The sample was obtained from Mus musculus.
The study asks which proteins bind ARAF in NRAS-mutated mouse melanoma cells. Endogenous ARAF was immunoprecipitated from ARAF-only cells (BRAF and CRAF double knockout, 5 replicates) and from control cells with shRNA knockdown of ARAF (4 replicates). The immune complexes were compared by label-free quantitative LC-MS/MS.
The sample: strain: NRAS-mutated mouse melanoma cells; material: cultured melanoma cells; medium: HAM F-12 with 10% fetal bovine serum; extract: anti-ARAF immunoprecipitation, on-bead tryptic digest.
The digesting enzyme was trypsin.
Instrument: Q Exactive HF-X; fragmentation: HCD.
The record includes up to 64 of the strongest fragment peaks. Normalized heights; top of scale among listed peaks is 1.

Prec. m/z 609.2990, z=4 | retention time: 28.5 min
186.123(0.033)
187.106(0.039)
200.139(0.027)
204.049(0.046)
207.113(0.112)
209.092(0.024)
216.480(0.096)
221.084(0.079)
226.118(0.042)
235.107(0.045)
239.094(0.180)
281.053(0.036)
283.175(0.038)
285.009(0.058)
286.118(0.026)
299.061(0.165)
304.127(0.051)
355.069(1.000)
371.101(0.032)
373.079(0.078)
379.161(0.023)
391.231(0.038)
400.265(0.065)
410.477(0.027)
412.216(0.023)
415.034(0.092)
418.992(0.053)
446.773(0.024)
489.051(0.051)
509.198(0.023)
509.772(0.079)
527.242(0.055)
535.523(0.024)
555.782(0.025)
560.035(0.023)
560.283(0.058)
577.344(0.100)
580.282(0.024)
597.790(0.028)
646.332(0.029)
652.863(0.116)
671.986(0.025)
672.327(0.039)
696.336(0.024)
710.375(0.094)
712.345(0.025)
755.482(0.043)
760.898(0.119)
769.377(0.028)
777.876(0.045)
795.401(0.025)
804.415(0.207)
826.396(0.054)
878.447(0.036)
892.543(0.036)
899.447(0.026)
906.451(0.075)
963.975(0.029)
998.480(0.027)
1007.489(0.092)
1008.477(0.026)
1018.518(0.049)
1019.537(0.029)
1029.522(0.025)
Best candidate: FSSVSDGFSTDSTSHHGGKIPRK (99%)
Modifications: none
Molecular formula: C104H160N32O36
Error: -0.2 ppm
Intensity explained: 27%
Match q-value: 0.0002
Protein match: Mediator of RNA polymerase II transcription subunit 13 (Med13, Q5SWW4)
Position in protein: 348-370
Species: Mus musculus
Precursor neutral mass: 2433.167 Da
Order not fixed by the main ion series: F1-S2, S3-V4, G7-F8, S12-H15, G17-I20, P21-K23
Marked peaks: 400.27 -> y3; 755.48 -> y7; 892.54 -> y8; 446.77 -> y8++; 652.86 -> y12++; 710.38 -> y13++; 760.90 -> y14++; 804.42 -> y15++; 906.45 -> y17++; 963.98 -> y18++; 1007.49 -> y19++; 671.99 -> y19+++; 235.11 -> b2; 795.40 -> y15-H2O++; 998.48 -> y19-H2O++; 304.13 -> b3-H2O; 207.11 -> a2